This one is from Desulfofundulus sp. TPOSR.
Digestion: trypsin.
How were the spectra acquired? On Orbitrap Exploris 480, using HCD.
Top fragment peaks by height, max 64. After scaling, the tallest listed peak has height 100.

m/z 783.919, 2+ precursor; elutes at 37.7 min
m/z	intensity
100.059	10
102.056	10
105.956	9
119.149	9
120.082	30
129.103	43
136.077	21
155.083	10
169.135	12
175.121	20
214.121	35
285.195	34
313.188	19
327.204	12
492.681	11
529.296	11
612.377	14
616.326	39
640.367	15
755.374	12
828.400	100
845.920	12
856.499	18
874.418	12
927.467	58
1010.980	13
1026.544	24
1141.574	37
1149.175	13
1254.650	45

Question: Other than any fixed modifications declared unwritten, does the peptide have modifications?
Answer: Nope.

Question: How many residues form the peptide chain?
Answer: Length: 15 residues.

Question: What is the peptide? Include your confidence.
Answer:
#1 GVGVLDVVPDSPAWR, secure

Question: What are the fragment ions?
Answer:
  129.10 a2
  175.12 y1
  214.12 b3
  285.20 a4
  313.19 b4
  529.30 y4
  612.38 a7
  616.33 y5
  640.37 b7
  828.40 y7
  927.47 y8
  1026.54 y9
  1141.57 y10
  1254.65 y11

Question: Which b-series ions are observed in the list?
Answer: b3, b4 and b7.

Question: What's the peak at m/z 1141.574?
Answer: m/z 1141.574: y10, the last 10 residues (DVVPDSPAWR), charge 1+.